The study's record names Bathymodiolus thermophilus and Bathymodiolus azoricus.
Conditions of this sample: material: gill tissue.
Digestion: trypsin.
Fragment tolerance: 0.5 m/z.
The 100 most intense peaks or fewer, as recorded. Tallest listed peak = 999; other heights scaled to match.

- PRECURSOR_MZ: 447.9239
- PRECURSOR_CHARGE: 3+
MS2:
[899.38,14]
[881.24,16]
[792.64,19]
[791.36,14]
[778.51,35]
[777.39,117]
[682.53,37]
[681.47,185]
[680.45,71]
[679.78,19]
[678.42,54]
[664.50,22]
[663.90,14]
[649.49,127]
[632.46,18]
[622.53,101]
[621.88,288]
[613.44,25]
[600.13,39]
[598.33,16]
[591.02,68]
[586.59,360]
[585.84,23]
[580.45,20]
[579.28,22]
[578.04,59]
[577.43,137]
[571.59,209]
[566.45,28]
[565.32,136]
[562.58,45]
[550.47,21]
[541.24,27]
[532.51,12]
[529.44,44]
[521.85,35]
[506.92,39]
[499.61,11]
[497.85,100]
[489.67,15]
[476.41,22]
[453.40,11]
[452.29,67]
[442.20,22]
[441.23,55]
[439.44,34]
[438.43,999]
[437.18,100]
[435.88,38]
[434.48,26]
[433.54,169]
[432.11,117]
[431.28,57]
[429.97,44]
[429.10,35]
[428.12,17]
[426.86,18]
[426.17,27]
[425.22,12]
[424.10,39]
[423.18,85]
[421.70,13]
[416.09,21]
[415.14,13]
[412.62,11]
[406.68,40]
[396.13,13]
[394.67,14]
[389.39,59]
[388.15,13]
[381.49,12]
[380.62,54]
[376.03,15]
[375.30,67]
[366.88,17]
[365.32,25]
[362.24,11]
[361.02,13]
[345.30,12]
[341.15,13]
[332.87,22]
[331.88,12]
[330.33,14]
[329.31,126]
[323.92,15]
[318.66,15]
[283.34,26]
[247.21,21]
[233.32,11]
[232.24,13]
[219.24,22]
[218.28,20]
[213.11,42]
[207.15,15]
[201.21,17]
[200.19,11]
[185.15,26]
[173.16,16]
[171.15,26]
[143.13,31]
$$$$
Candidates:
#1 VAEHLNLISFAK | 0.99
Modifications: none; Precursor error: +3.4 ppm; Matched intensity: 27%; Cleavages seen: 8 of 11; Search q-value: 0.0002; Measured neutral mass: 1340.750 Da; Order taken from the database: L5-N6, F10-K12
Annotation:
  365.32 y3
  452.29 y4
  565.32 y5
  678.42 y6
  521.85 y9²⁺
  586.59 y10²⁺
  621.88 y11²⁺
  171.15 b2
  437.18 b4
  777.39 b7
  389.39 b7²⁺
  577.43 y10-H2O²⁺
  143.13 a2
  453.40 y4 13C
  566.45 y5 13C
  778.51 b7 13C